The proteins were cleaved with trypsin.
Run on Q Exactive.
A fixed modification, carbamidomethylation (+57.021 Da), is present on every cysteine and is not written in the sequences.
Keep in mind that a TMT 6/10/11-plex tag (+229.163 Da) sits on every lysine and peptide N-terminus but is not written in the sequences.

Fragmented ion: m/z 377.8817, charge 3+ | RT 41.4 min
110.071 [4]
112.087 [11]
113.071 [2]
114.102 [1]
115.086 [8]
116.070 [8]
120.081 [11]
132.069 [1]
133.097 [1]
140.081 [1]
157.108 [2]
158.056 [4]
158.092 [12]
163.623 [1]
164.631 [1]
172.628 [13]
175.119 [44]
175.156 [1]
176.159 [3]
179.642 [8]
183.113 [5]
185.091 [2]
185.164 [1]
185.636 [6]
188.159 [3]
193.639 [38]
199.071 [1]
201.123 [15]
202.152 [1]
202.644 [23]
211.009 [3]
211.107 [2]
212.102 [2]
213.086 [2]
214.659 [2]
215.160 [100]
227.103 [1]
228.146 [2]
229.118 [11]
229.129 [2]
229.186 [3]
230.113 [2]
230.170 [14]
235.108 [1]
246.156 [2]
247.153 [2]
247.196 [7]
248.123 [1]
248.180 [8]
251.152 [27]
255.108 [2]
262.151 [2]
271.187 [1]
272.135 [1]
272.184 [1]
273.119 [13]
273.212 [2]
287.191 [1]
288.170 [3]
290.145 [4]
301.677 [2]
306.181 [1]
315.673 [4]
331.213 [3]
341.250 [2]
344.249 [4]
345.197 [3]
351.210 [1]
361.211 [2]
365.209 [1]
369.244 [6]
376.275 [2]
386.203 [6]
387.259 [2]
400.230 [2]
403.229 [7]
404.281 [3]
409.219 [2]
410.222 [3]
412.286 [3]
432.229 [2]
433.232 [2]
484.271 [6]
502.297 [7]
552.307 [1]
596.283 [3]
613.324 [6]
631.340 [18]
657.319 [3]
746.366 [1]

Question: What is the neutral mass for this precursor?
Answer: The neutral mass is 1130.623 Da, from (m/z − 1.00728) × 3.

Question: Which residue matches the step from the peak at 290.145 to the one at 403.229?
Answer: For a gap of 113.084, the match is leucine or isoleucine (L/I), with residue mass 113.084.

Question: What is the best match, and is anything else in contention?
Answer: RN(+0.98)EVLDR (0.99)

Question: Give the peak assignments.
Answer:
- 112.087: imm R-NH3
- 157.108: y1-H2O
- 158.092: y1-NH3
- 175.119: y1
- 193.639: b1++
- 230.170: cleaved tag
- 251.152: b2++
- 272.135: y2-H2O
- 273.119: y2-NH3
- 290.145: y2
- 315.673: b3++
- 365.209: b4++
- 386.203: y3-NH3
- 403.229: y3
- 484.271: b2-NH3
- 502.297: y4
- 631.340: y5
- 746.366: y6

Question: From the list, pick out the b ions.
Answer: b1, b2, b3 and b4.

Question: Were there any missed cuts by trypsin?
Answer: Yes, 1; the enzyme did not cut after R1.